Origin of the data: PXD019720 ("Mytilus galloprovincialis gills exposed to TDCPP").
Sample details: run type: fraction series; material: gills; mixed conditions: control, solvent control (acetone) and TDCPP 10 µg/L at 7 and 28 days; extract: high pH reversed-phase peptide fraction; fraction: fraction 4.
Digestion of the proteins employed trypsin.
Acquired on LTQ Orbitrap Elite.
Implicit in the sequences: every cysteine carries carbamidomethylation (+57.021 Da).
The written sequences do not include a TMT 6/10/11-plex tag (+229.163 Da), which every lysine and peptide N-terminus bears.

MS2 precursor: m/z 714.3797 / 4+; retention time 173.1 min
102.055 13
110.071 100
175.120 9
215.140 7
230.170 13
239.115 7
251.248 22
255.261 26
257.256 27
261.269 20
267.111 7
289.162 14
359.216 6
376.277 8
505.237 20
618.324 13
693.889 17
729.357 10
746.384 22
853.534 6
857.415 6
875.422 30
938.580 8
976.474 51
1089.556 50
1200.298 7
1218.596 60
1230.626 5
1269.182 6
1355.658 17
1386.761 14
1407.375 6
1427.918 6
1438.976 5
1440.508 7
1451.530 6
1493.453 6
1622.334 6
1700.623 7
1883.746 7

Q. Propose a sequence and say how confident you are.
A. ENKNLAEEIHELTEQLSEGGR
Probability: 99%

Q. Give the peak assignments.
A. 175.120 = y1 +R, 289.162 = y3 +GG, 505.237 = y5 +SE, 618.324 = y6 +L, 746.384 = y7 +Q, 875.422 = y8 +E, 976.474 = y9 +T, 1089.556 = y10 +L, 1218.596 = y11 +E, 1355.658 = y12 +H, 359.216 = b1 +E, 1386.761 = b8, 693.889 = b8++, 729.357 = y7-NH3, 857.415 = y8-H2O, 215.140 = LT internal, 239.115 = HE-CO internal, 267.111 = HE internal, 102.055 = immonium E, 110.071 = immonium H, 230.170 = cleaved tag

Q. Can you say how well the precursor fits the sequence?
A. The theoretical m/z is 714.3791, which gives an error of +0.8 ppm.

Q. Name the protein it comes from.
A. Myosin heavy chain 6/7 (MGAL_10B051510, A0A8B6GIC2), residues 1503 to 1523; number of other genes with the same peptide: 2.

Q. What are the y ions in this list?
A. y1, y3, y5, y6, y7, y8, y9, y10, y11 and y12.